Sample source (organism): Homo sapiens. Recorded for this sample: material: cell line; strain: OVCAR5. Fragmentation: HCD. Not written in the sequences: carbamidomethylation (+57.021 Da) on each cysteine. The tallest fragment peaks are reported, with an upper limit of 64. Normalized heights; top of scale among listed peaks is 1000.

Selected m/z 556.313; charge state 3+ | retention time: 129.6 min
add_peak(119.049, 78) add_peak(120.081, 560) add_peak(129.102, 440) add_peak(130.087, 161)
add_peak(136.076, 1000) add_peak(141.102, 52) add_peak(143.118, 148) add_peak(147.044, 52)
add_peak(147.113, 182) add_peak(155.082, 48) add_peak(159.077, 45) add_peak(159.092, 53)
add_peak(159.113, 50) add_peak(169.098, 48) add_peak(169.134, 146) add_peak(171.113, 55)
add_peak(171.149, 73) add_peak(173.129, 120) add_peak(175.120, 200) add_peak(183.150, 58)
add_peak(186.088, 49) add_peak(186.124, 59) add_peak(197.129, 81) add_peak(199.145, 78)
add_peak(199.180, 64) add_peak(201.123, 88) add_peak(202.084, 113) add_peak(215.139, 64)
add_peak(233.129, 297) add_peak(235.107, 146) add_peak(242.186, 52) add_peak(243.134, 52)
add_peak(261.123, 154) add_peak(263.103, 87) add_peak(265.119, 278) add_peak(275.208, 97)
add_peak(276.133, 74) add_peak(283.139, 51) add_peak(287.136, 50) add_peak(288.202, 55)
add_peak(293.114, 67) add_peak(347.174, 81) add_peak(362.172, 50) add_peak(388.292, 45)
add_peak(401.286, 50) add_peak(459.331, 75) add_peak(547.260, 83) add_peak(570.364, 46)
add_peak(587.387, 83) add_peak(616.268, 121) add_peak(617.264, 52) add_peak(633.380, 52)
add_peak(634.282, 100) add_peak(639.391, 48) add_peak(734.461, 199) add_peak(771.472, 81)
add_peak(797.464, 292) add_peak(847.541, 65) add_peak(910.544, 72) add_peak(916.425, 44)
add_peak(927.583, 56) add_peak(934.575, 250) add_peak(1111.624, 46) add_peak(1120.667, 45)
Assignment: PYTGQSVSLFQALKK (confident)
PTMs: none
Calculated monoisotopic mass: 1665.9090 Da
Intensity explained: 64%
Bond coverage: 12 of 14
Species: Homo sapiens
Order not shown by the fragments: P1-Y2, G4-Q5
Explained peaks: imm(F) (120.081) | y1-H2O (129.102) | y1-NH3 (130.087) | imm(Y) (136.076) | y1 (147.113) | internal TG (159.077) | internal SL-CO (173.129) | internal GQ (186.088) | internal SL (201.123) | a2 (233.129) | internal LK (242.186) | b2 (261.123) | internal YT (265.119) | y2 (275.208) | internal FQ (276.133) | internal TGQ (287.136) | internal FQA (347.174) | b3 (362.172) | y3 (388.292) | y4 (459.331) | b5 (547.260) | y5-NH3 (570.364) | y5 (587.387) | b6-H2O (616.268) | b6-NH3 (617.264) | b6 (634.282) | y6 (734.461) | y7 (847.541) | y8 (934.575) | y10 (1120.667)